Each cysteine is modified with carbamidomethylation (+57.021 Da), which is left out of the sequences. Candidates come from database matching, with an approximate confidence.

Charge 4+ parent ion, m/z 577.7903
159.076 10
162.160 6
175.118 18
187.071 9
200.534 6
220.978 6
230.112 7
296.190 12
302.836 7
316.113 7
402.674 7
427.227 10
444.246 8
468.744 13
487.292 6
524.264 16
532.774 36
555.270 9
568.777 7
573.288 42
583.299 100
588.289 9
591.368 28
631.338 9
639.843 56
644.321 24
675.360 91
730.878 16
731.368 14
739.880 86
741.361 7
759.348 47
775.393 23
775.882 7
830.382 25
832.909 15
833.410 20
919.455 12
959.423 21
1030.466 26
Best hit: KSDLEAN(deam)AEALTQETDFLRR (prob. 0.99)
Modified residues: deamidation on N7
Formula: C97H158N28O37
Calculated mass: 2307.1343 Da
Error: -0.9 ppm
Matched intensity: 91%
Backbone bonds with an ion: 12 of 19
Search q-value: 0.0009
Stretches of unproven order: K1-L4, E14-D16, F17-R19
Matched peaks:
mz,ion
175.118,y1
591.368,y4
296.190,y4 2+
468.744,y7 2+
532.774,y8 2+
583.299,y9 2+
639.843,y10 2+
675.360,y11 2+
739.880,y12 2+
775.393,y13 2+
832.909,y14 2+
444.246,b4
573.288,b5
644.321,b6
759.348,b7
830.382,b8
959.423,b9
1030.466,b10
919.455,y7-NH3
524.264,y8-NH3 2+
631.338,y10-NH3 2+
730.878,y12-H2O 2+
731.368,y12-NH3 2+
555.270,b5-H2O
159.076,internal-AN(deam)-CO
187.071,internal-AN(deam)
230.112,internal-TQ
316.113,internal-EAN(deam)
833.410,y14 2+ 13C

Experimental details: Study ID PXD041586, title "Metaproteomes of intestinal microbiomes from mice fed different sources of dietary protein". Sample conditions: strain: C57BL/6J; material: feces; treatment: 20% casein protein diet. Enzyme used for proteolysis: trypsin. Tandem mass spectra were obtained on Q Exactive HF by means of HCD fragmentation.